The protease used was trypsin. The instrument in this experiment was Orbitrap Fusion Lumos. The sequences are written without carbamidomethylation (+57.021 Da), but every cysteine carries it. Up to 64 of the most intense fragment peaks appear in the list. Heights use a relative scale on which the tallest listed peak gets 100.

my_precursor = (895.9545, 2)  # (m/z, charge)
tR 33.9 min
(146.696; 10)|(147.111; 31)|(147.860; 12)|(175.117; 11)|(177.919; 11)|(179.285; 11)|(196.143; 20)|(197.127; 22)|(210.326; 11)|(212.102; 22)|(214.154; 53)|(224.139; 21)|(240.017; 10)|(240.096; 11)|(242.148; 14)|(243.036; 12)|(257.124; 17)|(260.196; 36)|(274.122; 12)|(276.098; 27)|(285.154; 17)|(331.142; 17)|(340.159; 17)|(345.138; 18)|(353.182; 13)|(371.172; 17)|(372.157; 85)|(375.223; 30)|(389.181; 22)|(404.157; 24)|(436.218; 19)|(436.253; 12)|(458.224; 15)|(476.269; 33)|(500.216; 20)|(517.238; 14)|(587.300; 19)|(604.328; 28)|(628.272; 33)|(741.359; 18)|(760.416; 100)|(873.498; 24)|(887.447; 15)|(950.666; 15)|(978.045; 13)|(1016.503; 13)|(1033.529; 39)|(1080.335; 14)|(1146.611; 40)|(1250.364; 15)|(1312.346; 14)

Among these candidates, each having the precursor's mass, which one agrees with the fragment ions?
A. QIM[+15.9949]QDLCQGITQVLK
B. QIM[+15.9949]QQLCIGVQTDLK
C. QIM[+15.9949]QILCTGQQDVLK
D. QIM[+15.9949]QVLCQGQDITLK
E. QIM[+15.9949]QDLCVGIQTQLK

B, i.e. QIM[+15.9949]QQLCIGVQTDLK.

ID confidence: 0.99
What each peak is:
ion	m/z
y1	147.111
a2	214.154
b2-H2O	224.139
b2	242.148
int(QQ)	257.124
y2	260.196
int(LC)	274.122
int(M[+15.9949]Q)	276.098
int(GVQ)	285.154
int(CIG)	331.142
int(QTD)	345.138
b3-H2O	371.172
b3-NH3	372.157
y3	375.223
b3	389.181
int(M[+15.9949]QQ)	404.157
int(QTDL)	458.224
y4	476.269
b4-NH3	500.216
b4	517.238
y5-NH3	587.300
y5	604.328
b5-NH3	628.272
b6-NH3	741.359
y7	760.416
y8	873.498
precursor-NH3^2+	887.447
y9-NH3	1016.503
y9	1033.529
y10	1146.611